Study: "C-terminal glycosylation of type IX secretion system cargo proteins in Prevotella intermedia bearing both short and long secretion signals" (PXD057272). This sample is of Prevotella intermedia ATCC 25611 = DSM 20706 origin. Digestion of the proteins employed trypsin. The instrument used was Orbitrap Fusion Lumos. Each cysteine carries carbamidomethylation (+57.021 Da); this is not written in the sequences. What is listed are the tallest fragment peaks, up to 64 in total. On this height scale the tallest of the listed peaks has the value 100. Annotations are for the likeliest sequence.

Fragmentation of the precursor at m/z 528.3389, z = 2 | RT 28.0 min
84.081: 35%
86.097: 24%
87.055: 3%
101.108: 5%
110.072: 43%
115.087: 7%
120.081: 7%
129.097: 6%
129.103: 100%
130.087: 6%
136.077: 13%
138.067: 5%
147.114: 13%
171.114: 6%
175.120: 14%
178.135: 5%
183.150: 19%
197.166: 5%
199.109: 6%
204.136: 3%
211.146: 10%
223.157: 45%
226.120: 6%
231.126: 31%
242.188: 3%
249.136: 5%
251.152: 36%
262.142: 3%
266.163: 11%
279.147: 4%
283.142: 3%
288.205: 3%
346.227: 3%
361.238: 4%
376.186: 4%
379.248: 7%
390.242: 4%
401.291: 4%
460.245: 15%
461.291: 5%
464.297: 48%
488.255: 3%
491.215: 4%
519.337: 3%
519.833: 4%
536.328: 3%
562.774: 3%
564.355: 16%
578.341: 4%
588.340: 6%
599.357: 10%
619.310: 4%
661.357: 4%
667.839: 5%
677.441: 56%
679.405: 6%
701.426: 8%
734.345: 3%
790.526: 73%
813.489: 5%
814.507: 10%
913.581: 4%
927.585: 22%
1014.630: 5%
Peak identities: 84.081 [immonium K-NH3], 86.097 [immonium L/I], 101.108 [a1], 110.072 [immonium H], 136.077 [immonium Y], 175.120 [y1], 249.136 [b2-NH3], 266.163 [b2], 288.205 [y2], 361.238 [b3-H2O], 379.248 [b3], 390.242 [int ILY], 401.291 [y3], 464.297 [y7 2+], 519.337 [precursor-H2O 2+], 519.833 [precursor-NH3 2+], 564.355 [y4], 677.441 [y5], 790.526 [y6], 927.585 [y7]
Best candidate: KHILYIIR (0.99)
Modified residues: none
Mass error: -1.8 ppm
Share of listed intensity explained: 47%
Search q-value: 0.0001
Residues whose order the peaks leave open: none
Likely co-fragmented peptide: HLPIYNLDKDNDK [z=3] - 147.114 [y1], 251.152 [b2], 262.142 [y2], 376.186 [y3], 461.291 [b4], 491.215 [y4], 619.310 [y5]